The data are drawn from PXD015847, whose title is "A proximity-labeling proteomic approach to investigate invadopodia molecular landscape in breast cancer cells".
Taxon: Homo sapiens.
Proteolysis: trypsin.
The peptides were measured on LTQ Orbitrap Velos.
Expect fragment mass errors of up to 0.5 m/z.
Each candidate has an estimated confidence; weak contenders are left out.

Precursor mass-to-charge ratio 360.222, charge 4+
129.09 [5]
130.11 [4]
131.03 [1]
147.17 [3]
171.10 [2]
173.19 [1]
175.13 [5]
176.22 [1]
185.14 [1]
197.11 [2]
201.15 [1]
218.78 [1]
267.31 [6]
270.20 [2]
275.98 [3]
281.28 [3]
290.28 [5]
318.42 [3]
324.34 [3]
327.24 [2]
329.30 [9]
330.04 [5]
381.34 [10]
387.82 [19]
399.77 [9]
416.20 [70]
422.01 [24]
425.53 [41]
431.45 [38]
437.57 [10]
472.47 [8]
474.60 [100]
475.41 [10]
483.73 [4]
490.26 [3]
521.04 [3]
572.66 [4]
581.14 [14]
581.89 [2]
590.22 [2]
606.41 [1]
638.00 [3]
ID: HSVTRVLTQRLK (prob. 85%)
Modified residues: none
Chemical formula: C62H112N22O17
Calculated mass: 1436.8576 Da
Backbone bonds with an ion: 3 of 11
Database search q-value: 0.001
Protein match: Dynein axonemal heavy chain 5 (DNAH5, Q8TE73)
Location: 12-23
Neutral mass: 1436.859 Da
Residues whose order the peaks leave open: H1-V3, T4-Q9, R10-L11
Interpreted peaks:
416.20  y3
425.53  b4 or b11-H2O(3+)
431.45  b11(3+)
581.14  b10-H2O(2+) or b5
129.09  y1-H2O
324.34  b3
147.17  y1
197.11  a2